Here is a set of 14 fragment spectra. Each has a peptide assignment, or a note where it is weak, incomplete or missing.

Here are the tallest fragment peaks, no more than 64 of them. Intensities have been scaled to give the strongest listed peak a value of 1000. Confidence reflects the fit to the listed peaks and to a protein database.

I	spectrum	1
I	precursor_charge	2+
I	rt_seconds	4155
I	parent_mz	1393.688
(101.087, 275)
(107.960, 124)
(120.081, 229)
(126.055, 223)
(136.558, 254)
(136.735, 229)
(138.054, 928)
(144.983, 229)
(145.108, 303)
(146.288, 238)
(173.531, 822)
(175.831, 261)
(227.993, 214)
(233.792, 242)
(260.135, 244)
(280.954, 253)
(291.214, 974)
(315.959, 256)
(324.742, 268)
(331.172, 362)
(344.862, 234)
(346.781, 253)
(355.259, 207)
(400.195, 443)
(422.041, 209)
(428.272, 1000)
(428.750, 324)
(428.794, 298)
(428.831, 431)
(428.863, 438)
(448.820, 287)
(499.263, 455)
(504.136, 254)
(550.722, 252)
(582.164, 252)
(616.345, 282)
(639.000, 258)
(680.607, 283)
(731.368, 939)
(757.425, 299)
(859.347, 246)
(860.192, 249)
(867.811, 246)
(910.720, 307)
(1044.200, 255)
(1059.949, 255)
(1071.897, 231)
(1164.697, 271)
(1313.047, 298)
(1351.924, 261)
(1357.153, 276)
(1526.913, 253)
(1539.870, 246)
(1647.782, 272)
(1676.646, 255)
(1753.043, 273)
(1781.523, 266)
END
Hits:
1. [+144.1021]-ADSVVDLLSYNVQGSGETTYDHK[+144.1021] (60%)
Fragment assignments:
mz,ion
291.21,y(1)
428.27,y(2)
331.17,b(2)
616.35,b(5)
731.37,b(6)
400.20,b(3)-H2O
499.26,b(4)-H2O
145.11,tag ion

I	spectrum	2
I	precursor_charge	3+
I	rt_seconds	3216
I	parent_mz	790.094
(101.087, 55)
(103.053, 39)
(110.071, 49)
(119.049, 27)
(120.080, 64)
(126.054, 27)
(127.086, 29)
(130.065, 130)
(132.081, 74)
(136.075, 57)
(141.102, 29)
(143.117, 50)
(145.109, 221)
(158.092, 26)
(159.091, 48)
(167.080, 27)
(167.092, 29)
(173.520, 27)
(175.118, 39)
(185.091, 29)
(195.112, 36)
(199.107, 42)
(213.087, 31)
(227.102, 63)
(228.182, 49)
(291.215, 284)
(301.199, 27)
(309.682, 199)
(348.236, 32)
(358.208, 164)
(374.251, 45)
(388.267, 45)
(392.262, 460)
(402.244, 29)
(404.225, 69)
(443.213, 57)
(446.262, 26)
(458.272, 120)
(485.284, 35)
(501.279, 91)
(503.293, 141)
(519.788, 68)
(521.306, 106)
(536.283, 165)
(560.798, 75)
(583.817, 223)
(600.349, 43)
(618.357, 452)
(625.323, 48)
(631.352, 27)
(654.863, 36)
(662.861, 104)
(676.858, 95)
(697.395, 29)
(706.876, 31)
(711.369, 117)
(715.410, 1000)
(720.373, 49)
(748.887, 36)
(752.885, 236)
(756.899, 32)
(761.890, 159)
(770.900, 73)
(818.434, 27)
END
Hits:
1. [+144.1021]-YLDK[+144.1021]TEQWSTLPPETK[+144.1021] (99%)
Formula: C100[13C]9H170N23[15N]3O32
Calculated monoisotopic mass: 2367.2687 Da
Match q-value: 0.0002
Order not shown by the fragments: Y1-D3, K4-E6
Fragment assignments:
mz,ion
291.22,y(1)
392.26,y(2)
521.31,y(3)
618.36,y(4)
309.68,y(4)++
715.41,y(5)
358.21,y(5)++
536.28,b(3)
519.79,b(6)++
583.82,b(7)++
676.86,b(8)++
720.37,b(9)++
770.90,b(10)++
374.25,y(2)-H2O
503.29,y(3)-H2O
600.35,y(4)-H2O
697.40,y(5)-H2O
446.26,b(5)-H2O++
711.37,b(9)-H2O++
761.89,b(10)-H2O++
818.43,b(11)-H2O++
195.11,internal PP
199.11,internal PE-CO
227.10,internal PE
631.35,internal K[+144.1021]TEQ
136.08,imm(Y)
159.09,imm(W)
145.11,tag ion

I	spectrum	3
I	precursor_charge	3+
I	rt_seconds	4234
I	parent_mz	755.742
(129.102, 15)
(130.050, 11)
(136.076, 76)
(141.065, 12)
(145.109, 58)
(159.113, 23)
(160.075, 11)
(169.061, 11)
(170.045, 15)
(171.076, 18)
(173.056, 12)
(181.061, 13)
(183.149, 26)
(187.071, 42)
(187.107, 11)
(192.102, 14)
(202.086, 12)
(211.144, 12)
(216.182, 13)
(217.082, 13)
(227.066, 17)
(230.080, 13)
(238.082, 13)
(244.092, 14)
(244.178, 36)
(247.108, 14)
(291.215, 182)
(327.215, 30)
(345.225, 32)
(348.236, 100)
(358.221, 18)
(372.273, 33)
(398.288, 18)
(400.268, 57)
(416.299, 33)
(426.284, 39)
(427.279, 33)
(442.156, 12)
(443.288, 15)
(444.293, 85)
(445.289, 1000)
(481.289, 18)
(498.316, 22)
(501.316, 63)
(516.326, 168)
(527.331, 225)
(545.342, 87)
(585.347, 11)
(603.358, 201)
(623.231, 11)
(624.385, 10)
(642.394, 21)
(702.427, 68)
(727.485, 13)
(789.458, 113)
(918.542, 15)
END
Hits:
1. [+144.1021]-VTVTPIYTDGEGVSVSAPGK[+144.1021] (99%)
Formula: C95[13C]6H165N23[15N]2O33
Calculated monoisotopic mass: 2264.2144 Da
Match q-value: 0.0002
Order not shown by the fragments: I6-Y7, T8-V13
Fragment assignments:
mz,ion
291.22,y(1)
348.24,y(2)
445.29,y(3)
516.33,y(4)
603.36,y(5)
702.43,y(6)
789.46,y(7)
244.18,b(1)
345.23,b(2)
444.29,b(3)
545.34,b(4)
642.39,b(5)
918.54,b(7)
427.28,y(3)-H2O
498.32,y(4)-H2O
585.35,y(5)-H2O
327.22,b(2)-H2O
426.28,b(3)-H2O
527.33,b(4)-H2O
624.39,b(5)-H2O
216.18,a(1)
416.30,a(3)
159.11,internal VS-CO
169.06,internal GE-H2O
173.06,internal DG
183.15,internal PI-CO
187.07,internal GE
187.11,internal VS
211.14,internal PI
217.08,internal TD
244.09,internal GEG
136.08,imm(Y)
145.11,tag ion

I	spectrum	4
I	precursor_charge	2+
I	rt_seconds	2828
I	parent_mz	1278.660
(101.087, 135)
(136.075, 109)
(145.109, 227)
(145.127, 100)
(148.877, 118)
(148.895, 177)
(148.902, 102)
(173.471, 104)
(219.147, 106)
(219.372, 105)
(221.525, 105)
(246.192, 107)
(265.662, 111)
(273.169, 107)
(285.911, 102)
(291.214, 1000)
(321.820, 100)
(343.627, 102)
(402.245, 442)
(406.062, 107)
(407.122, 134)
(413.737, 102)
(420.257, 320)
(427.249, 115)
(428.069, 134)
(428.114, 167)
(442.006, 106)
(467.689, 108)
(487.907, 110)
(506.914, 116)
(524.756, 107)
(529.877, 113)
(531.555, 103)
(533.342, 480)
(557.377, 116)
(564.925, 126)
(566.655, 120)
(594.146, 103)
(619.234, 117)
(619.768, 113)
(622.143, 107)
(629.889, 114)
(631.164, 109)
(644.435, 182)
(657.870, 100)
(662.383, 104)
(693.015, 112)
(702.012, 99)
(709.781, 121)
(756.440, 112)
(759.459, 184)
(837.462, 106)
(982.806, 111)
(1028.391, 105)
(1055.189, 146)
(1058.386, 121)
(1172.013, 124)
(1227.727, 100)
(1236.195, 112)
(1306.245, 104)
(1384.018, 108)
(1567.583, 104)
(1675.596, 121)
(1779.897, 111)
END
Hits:
1. [+144.1021]-QVK[+144.1021]DNENVVNEYSSELEK[+144.1021] (90%)
Formula: C101[13C]9H178N27[15N]3O39
Calculated monoisotopic mass: 2555.3080 Da
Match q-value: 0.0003
Order not shown by the fragments: V2-K3, N5-V9, N10-S14
Fragment assignments:
mz,ion
291.21,y(1)
420.26,y(2)
533.34,y(3)
662.38,y(4)
273.17,b(1)
644.44,b(3)
759.46,b(4)
657.87,b(9)++
402.25,y(2)-H2O
136.08,imm(Y)
145.11,tag ion

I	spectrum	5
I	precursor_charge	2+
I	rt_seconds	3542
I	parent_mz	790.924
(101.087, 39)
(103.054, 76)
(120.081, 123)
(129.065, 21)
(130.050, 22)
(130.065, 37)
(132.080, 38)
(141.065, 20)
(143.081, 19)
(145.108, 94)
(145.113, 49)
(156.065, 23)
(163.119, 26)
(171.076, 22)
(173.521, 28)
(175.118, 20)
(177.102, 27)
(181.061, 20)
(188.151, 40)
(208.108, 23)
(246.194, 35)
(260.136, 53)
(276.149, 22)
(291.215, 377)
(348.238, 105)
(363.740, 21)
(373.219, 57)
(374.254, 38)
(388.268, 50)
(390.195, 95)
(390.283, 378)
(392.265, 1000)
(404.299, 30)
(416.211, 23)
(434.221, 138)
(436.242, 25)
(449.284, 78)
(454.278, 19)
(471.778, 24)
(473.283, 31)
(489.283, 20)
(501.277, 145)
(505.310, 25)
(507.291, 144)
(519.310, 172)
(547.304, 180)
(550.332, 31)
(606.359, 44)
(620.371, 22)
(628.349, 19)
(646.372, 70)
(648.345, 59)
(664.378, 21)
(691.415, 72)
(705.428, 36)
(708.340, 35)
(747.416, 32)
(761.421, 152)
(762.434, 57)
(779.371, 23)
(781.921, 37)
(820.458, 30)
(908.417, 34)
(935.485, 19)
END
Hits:
1. [+144.1021]-MTGLVDEAIDTK[+144.1021] (99%)
Formula: C62[13C]6H117N15[15N]2O23S
Calculated monoisotopic mass: 1579.8371 Da
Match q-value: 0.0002
Order not shown by the fragments: T2-G3
Fragment assignments:
mz,ion
291.22,y(1)
392.27,y(2)
507.29,y(3)
620.37,y(4)
691.42,y(5)
820.46,y(6)
935.49,y(7)
276.15,b(1)
434.22,b(3)
547.30,b(4)
646.37,b(5)
374.25,y(2)-H2O
489.28,y(3)-H2O
416.21,b(3)-H2O
519.31,a(4)
781.92,p-H2O++

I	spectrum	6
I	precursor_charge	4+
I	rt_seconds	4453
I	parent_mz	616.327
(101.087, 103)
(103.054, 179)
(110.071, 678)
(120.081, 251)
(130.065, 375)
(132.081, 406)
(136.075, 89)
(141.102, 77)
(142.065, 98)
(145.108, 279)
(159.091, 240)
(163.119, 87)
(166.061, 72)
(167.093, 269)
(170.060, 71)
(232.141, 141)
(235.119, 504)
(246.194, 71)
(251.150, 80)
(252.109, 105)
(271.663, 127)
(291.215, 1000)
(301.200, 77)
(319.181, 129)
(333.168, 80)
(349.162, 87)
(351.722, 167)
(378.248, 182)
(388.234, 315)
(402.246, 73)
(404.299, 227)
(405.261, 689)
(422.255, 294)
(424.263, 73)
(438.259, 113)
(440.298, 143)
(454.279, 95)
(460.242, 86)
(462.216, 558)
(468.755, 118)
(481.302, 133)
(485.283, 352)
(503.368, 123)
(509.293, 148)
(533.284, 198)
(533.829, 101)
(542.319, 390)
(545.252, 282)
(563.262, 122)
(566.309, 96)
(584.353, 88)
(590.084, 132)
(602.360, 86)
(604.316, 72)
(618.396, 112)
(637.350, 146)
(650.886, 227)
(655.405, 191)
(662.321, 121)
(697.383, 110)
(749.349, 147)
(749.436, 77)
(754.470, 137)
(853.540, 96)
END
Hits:
1. [+144.1021]-AMDTWLNADPHNVVVLHNK[+144.1021] (99%)
Formula: C104[13C]6H172N30[15N]2O30S
Calculated monoisotopic mass: 2461.2780 Da
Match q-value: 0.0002
Order not shown by the fragments: A1-D3, L6-D9, N12-V13
Fragment assignments:
mz,ion
291.22,y(1)
405.26,y(2)
542.32,y(3)
271.66,y(3)++
655.41,y(4)
754.47,y(5)
853.54,y(6)
533.83,y(8)++
602.36,y(9)++
650.89,y(10)++
462.22,b(3)
563.26,b(4)
749.35,b(5)
388.23,y(2)-NH3
545.25,b(4)-H2O
235.12,internal PH
251.15,internal LH
252.11,internal HN
349.16,internal PHN
110.07,imm(H)
159.09,imm(W)
145.11,tag ion

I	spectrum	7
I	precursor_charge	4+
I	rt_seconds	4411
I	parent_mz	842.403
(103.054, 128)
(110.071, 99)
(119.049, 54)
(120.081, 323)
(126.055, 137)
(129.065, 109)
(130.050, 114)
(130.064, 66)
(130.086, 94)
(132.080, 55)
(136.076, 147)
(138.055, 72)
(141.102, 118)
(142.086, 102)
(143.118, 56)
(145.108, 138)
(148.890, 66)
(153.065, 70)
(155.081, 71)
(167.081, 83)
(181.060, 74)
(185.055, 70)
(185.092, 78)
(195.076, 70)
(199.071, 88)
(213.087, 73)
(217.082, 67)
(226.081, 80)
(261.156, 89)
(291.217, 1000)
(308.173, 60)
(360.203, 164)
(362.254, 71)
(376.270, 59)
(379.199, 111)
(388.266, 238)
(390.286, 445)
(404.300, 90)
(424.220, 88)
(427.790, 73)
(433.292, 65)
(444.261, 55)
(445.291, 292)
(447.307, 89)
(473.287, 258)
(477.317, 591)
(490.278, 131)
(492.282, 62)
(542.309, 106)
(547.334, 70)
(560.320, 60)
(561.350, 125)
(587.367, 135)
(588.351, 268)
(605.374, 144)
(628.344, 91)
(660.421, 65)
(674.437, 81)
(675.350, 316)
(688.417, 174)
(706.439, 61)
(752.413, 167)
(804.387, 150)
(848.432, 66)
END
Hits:
1. [+144.1021]-TNISDEESEQATEM[+15.9949]LVHNAQNLM[+15.9949]QSVK[+144.1021] (90%)
Formula: C132[13C]6H228N38[15N]2O53S2
Calculated monoisotopic mass: 3365.5959 Da
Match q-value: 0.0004
Order not shown by the fragments: T1-N2, E7-Q20, N21-L22
Fragment assignments:
mz,ion
291.22,y(1)
390.29,y(2)
477.32,y(3)
605.37,y(4)
752.41,y(5)
490.28,y(7)++
360.20,b(2)
473.29,b(3)
560.32,b(4)
675.35,b(5)
804.39,b(6)
587.37,y(4)-H2O
588.35,y(4)-NH3
688.42,y(5)-CH4SO
542.31,b(4)-H2O
445.29,a(3)
199.07,internal ES-H2O
217.08,internal ES
110.07,imm(H)

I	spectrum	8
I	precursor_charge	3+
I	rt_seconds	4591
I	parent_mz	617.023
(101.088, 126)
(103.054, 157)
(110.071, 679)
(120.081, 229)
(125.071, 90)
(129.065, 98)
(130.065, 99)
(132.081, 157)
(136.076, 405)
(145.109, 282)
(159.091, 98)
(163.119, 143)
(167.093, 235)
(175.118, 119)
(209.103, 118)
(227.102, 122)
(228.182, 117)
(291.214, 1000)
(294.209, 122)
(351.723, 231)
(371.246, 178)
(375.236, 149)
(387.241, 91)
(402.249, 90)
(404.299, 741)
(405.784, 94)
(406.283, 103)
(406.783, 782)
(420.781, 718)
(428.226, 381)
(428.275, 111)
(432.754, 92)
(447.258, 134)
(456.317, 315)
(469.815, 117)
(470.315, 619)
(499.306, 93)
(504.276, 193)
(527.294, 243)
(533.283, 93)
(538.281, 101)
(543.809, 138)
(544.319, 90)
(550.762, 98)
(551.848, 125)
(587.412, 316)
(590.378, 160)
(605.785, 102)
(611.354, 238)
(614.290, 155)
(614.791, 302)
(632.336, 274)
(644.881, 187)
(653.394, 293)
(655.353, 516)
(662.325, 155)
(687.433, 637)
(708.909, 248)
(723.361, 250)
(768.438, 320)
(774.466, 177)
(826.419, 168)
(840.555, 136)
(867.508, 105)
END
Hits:
1. [+144.1021]-GPEVQLVAHSPWLK[+144.1021] (99%)
Formula: C81[13C]6H137N21[15N]2O21
Calculated monoisotopic mass: 1848.0501 Da
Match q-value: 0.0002
Order not shown by the fragments: G1-E3, A8-H9
Fragment assignments:
mz,ion
291.21,y(1)
404.30,y(2)
590.38,y(3)
687.43,y(4)
774.47,y(5)
428.23,b(3)
527.29,b(4)
655.35,b(5)
768.44,b(6)
867.51,b(7)
447.26,y(6)-H2O++
611.35,p-NH3+++
110.07,imm(H)
159.09,imm(W)
145.11,tag ion

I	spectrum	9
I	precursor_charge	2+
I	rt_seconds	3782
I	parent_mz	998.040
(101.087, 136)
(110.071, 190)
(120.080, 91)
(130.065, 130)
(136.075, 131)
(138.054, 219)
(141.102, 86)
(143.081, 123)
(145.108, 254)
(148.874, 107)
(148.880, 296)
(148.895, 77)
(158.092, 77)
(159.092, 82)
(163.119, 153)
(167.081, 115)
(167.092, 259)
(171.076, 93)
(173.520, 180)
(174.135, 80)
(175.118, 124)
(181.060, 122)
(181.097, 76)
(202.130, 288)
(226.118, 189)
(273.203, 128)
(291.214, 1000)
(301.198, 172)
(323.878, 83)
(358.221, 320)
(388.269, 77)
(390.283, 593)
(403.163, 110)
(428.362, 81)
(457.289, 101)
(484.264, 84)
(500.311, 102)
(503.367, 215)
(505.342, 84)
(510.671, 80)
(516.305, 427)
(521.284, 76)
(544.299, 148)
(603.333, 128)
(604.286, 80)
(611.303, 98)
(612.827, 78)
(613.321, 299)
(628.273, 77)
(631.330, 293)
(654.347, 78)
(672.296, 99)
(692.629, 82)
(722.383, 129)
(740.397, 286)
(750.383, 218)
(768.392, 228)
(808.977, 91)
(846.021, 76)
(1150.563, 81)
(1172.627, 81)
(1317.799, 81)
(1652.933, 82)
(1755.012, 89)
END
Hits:
1. [+144.1021]-GVGWSHPLPQC[+57.0215]EIVK[+144.1021] (99%)
Formula: C85[13C]6H143N23[15N]2O23S
Calculated monoisotopic mass: 1994.0651 Da
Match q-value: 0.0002
Order not shown by the fragments: P7-E12
Fragment assignments:
mz,ion
291.21,y(1)
390.28,y(2)
503.37,y(3)
202.13,b(1)
301.20,b(2)
358.22,b(3)
544.30,b(4)
631.33,b(5)
768.39,b(6)
613.32,b(5)-H2O
750.38,b(6)-H2O
174.14,a(1)
273.20,a(2)
516.31,a(4)
603.33,a(5)
740.40,a(6)
226.12,internal PQ
403.16,internal C[+57.0215]EI
628.27,internal PQC[+57.0215]EI
110.07,imm(H)
159.09,imm(W)
145.11,tag ion

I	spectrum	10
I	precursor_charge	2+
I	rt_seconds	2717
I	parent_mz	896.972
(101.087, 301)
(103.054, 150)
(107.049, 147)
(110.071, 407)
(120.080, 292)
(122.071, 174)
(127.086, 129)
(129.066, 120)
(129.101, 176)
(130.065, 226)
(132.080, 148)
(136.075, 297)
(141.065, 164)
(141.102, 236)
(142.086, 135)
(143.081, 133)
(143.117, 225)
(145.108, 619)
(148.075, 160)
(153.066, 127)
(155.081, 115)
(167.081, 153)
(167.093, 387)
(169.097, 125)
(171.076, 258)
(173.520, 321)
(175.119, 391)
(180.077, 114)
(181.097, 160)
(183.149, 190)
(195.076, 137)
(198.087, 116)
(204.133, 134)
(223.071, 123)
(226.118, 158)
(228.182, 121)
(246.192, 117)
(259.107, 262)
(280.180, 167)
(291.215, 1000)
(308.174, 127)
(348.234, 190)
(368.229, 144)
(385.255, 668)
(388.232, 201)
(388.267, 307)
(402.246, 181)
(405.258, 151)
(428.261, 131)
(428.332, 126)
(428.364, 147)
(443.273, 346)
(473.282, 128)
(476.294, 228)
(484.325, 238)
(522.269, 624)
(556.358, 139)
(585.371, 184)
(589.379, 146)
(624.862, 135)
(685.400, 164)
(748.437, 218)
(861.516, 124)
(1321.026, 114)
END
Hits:
1. [+144.1021]-YVDSEGHLYTVPIR (99%)
Formula: C79[13C]3H125N20[15N]O24
Calculated monoisotopic mass: 1791.9277 Da
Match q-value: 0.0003
Order not shown by the fragments: V2-D3, S4-H7, P12-I13
Fragment assignments:
mz,ion
175.12,y(1)
385.26,y(3)
484.33,y(4)
585.37,y(5)
748.44,y(6)
861.52,y(7)
308.17,b(1)
522.27,b(3)
368.23,y(3)-NH3
280.18,a(1)
110.07,imm(H)
136.08,imm(Y)
145.11,tag ion

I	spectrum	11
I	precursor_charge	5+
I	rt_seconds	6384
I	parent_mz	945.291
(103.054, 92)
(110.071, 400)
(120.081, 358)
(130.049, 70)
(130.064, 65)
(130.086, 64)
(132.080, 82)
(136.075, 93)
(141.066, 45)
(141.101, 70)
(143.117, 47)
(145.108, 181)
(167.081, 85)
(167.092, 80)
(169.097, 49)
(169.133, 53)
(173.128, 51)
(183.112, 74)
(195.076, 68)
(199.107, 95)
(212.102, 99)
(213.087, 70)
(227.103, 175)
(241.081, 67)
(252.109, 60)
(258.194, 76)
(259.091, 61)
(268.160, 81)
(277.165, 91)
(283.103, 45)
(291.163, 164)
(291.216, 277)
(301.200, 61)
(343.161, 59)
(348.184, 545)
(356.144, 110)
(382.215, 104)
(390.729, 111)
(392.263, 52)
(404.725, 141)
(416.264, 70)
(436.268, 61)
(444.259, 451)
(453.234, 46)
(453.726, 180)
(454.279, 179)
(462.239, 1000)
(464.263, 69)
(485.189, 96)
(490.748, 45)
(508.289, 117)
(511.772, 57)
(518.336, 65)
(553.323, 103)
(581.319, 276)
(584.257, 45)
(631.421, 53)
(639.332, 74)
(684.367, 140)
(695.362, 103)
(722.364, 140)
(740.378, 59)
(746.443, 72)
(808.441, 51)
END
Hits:
1. [+144.1021]-VTYMTAQGDPEEEVIGTVMVPGSQNNLLLK[+144.1021]PLLPDTEYK[+144.1021] (60%)
Fragment assignments:
mz,ion
291.22,y(1)
454.28,y(2)
684.37,y(4)
746.44,y(10)++
508.29,b(3)
639.33,b(4)
740.38,b(5)
436.27,y(2)-H2O
722.36,b(5)-H2O
136.08,imm(Y)
145.11,tag ion

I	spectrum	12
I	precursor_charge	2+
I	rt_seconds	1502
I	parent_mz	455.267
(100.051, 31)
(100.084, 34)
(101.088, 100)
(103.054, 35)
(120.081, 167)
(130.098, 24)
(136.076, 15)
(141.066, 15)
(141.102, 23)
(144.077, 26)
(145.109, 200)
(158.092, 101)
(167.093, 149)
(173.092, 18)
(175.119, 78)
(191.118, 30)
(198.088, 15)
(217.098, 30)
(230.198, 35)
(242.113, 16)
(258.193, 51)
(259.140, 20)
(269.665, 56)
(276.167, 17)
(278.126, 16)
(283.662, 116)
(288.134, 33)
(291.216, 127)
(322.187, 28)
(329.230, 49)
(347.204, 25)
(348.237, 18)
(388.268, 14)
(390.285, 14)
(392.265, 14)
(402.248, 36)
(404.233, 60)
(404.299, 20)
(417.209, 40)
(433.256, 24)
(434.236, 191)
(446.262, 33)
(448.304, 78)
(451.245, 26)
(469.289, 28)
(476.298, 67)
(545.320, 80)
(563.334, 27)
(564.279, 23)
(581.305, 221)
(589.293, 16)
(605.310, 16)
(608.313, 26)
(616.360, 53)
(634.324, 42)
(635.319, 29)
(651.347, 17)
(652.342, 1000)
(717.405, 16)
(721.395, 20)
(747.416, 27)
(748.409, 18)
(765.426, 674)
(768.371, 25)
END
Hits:
1. [+144.1021]-IAFSATR (99%)
Formula: C38[13C]3H68N11[15N]O11
Calculated monoisotopic mass: 908.5202 Da
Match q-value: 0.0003
Order not shown by the fragments: none
Fragment assignments:
mz,ion
175.12,y(1)
276.17,y(2)
347.20,y(3)
434.24,y(4)
581.31,y(5)
652.34,y(6)
258.19,b(1)
329.23,b(2)
476.30,b(3)
563.33,b(4)
158.09,y(1)-NH3
259.14,y(2)-NH3
417.21,y(4)-NH3
564.28,y(5)-NH3
635.32,y(6)-NH3
545.32,b(4)-H2O
616.36,b(5)-H2O
717.41,b(6)-H2O
230.20,a(1)
448.30,a(3)
446.26,p-H2O++
173.09,internal AT
120.08,imm(F)
145.11,tag ion

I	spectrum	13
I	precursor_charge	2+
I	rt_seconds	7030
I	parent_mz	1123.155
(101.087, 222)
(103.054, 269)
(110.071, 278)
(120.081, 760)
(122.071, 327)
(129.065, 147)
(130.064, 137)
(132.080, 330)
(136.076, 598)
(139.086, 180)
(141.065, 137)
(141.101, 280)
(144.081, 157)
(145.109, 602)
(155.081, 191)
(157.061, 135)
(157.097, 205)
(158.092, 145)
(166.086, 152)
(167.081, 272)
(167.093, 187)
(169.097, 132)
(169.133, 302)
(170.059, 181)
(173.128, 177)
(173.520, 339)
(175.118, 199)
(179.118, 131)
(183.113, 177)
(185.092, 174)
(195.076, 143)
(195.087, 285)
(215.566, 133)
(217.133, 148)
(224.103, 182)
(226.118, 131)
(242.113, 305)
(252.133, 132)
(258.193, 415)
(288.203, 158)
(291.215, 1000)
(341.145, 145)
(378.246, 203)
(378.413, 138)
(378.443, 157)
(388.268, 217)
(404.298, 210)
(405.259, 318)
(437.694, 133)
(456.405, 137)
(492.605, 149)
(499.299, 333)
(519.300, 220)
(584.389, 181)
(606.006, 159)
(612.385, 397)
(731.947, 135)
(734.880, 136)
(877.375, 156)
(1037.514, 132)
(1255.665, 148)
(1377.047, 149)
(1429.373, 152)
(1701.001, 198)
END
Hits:
1. [+144.1021]-LPSGLPVSLLTLYLDNNK[+144.1021] (90%)
Formula: C98[13C]6H173N23[15N]2O29
Calculated monoisotopic mass: 2244.2973 Da
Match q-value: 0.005
Order not shown by the fragments: P2-G4, P6-D15
Fragment assignments:
mz,ion
291.22,y(1)
405.26,y(2)
519.30,y(3)
258.19,b(1)
499.30,b(4)
612.39,b(5)
584.39,a(5)
224.10,internal PSG-H2O
242.11,internal PSG
136.08,imm(Y)
145.11,tag ion

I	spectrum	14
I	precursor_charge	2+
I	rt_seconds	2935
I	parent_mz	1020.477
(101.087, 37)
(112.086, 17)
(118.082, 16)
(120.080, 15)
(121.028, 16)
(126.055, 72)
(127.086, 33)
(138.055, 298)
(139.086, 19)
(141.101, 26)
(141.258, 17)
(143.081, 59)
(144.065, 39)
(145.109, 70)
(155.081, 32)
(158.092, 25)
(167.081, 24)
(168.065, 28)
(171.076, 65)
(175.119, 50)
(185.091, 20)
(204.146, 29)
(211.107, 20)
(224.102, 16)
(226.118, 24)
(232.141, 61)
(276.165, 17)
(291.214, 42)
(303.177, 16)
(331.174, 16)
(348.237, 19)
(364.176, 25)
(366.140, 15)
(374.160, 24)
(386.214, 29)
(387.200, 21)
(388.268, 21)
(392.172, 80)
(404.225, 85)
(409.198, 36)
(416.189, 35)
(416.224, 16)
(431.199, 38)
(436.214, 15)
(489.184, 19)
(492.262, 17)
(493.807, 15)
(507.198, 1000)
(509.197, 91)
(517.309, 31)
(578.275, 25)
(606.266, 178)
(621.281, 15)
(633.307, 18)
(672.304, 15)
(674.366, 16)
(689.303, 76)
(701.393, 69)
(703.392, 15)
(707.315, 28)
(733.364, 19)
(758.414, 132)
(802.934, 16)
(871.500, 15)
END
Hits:
1. [+144.1021]-SC[+57.0215]DVTSNTC[+57.0215]LGPSIQTR (99%)
Formula: C78[13C]3H138N25[15N]O31S2
Calculated monoisotopic mass: 2038.9534 Da
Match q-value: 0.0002
Order not shown by the fragments: S6-C9, P12-S13
Fragment assignments:
mz,ion
175.12,y(1)
276.17,y(2)
404.23,y(3)
517.31,y(4)
701.39,y(6)
758.41,y(7)
871.50,y(8)
232.14,b(1)
392.17,b(2)
507.20,b(3)
606.27,b(4)
707.32,b(5)
158.09,y(1)-NH3
386.21,y(3)-H2O
387.20,y(3)-NH3
374.16,b(2)-H2O
489.18,b(3)-H2O
689.30,b(5)-H2O
204.15,a(1)
364.18,a(2)
578.28,a(4)
127.09,internal GP-CO
155.08,internal GP
167.08,internal PS-H2O
185.09,internal PS
112.09,imm(R-NH3)
145.11,tag ion

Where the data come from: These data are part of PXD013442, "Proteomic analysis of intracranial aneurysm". The sample is from Homo sapiens. Cleaved with trypsin. Precursors were fragmented using HCD; instrument: LTQ Orbitrap.